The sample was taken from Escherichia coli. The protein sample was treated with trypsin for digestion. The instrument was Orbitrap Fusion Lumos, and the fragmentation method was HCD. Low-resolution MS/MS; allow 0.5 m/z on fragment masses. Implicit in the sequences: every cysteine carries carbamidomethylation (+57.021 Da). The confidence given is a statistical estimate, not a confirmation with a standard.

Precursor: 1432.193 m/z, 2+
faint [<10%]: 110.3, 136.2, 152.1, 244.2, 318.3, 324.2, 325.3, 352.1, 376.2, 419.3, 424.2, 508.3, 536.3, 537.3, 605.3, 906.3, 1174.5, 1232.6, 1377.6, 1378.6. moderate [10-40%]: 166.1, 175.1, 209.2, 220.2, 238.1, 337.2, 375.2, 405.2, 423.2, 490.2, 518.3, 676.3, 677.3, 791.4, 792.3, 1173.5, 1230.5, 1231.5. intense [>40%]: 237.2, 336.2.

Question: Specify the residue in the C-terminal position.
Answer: R, that is, arginine.

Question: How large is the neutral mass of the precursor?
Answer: Multiplying (m/z − 1.00728) by 2 gives a neutral mass of 2862.371 Da.

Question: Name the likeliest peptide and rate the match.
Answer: VHVSISNEGADTYLFGPGIDDSVDLSR
Certainty: very high

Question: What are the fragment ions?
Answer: 175.1 (y_1); 375.2 (y_3); 490.2 (y_4); 676.3 (y_6); 791.4 (y_7); 1173.5 (y_11); 1230.5 (y_12); 1377.6 (y_13); 237.2 (b_2); 336.2 (b_3); 423.2 (b_4); 536.3 (b_5); 244.2 (y_2-H2O); 318.3 (b_3-H2O); 405.2 (b_4-H2O); 518.3 (b_5-H2O); 605.3 (b_6-H2O); 209.2 (a_2); 508.3 (a_5); 136.2 (immonium Y); 376.2 (y_3 isotope); 677.3 (y_6 isotope); 792.3 (y_7 isotope); 1174.5 (y_11 isotope); 1231.5 (y_12 isotope); 1378.6 (y_13 isotope)

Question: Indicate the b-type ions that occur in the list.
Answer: b2, b3, b4 and b5.